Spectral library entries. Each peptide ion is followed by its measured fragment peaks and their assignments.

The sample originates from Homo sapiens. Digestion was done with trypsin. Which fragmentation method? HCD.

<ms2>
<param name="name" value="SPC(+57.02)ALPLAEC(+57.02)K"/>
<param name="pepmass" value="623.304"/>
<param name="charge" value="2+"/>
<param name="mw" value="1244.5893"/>
<mzs>101.071 110.072 120.081 124.600 129.103 130.086 133.043 136.076 147.113 157.097 175.119 183.076 185.092 199.181 200.103 204.080 227.103 232.075 236.103 238.117 239.113 240.097 257.124 258.091 307.144 325.150 329.127 345.122 345.162 352.198 355.161 411.224 416.160 418.174 436.187 438.222 442.211 501.248 507.222 511.232 520.281 521.276 523.297 529.243 560.721 570.310 579.784 613.814 707.360 717.359 734.377 777.385 811.345 830.446 874.424 875.440 901.483 917.521 987.546 988.508 1028.553 1045.574 1061.516 1062.503</mzs>
<intensities>79 76 40 40 173 41 277 76 118 238 31 30 137 100 80 35 26 104 43 31 78 67 46 109 282 116 83 137 104 30 37 41 309 30 78 104 43 92 105 34 31 41 35 121 33 28 180 247 33 999 45 26 28 187 83 189 225 40 26 35 29 81 207 99</intensities>
<assignment>"" "" "" "" "y1-H2O" "y1-NH3" "immonium C(cam)" "" "y1" "a2" "" "" "b2" "" "" "int. C(+57.02)A-CO" "" "int. C(+57.02)A" "" "" "" "" "" "int. PC(+57.02)" "y2" "" "int. PC(+57.02)A" "b3" "int. C(+57.02)AL" "" "" "int. PLAE" "b4" "y3-H2O" "y3" "" "int. PC(+57.02)AL" "a5" "y4" "b5-H2O" "" "" "" "b5" "" "" "y10^2" "" "" "y6" "" "" "" "y7" "" "" "y8" "" "" "" "" "" "y9" ""</assignment>
</ms2>
Probability: 99%